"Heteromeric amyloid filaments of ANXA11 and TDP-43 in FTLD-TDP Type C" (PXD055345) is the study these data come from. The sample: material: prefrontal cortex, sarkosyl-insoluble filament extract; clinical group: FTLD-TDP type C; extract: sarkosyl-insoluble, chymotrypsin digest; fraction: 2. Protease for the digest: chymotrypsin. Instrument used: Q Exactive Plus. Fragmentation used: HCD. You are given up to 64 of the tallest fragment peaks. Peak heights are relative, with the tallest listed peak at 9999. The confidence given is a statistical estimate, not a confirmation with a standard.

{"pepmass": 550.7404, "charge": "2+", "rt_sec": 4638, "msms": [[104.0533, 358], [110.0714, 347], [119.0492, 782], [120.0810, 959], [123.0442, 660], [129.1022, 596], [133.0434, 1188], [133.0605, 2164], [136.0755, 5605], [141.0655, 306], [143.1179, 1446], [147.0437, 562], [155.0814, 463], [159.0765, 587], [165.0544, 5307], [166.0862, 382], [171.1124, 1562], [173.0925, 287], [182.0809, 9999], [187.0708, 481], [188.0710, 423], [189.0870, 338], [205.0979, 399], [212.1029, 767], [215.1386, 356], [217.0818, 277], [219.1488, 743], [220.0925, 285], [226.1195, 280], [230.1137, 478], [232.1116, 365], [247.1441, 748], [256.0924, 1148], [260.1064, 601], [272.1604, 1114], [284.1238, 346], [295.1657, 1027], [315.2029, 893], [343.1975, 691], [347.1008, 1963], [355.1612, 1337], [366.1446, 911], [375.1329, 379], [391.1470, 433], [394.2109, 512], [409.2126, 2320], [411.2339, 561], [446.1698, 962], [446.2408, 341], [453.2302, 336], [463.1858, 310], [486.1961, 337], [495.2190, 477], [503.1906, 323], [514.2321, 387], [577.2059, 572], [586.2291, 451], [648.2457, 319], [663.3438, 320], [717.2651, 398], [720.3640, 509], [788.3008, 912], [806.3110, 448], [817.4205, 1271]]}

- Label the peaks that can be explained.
  182.0809  y1
295.1657  y2
453.2302  y4
187.0708  b2
347.1008  b3
446.1698  b4
577.2059  b5
648.2457  b6
806.3110  b8
788.3008  b8-H2O
159.0765  a2
212.1029  internal ATG-H2O
230.1137  internal ATG
272.1604  internal TGL
343.1975  internal ATGL
375.1329  internal DC(cam)V
391.1470  internal C(cam)VM
104.0533  immonium M
133.0434  immonium C(cam)
136.0755  immonium Y

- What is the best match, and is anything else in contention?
  #1 ADC(cam)VMATGLY, high

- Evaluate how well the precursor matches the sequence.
  m/z (calc) = 550.7412; error = -1.4 ppm.

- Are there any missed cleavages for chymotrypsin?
  No cut occurred after L9, so the count is 1.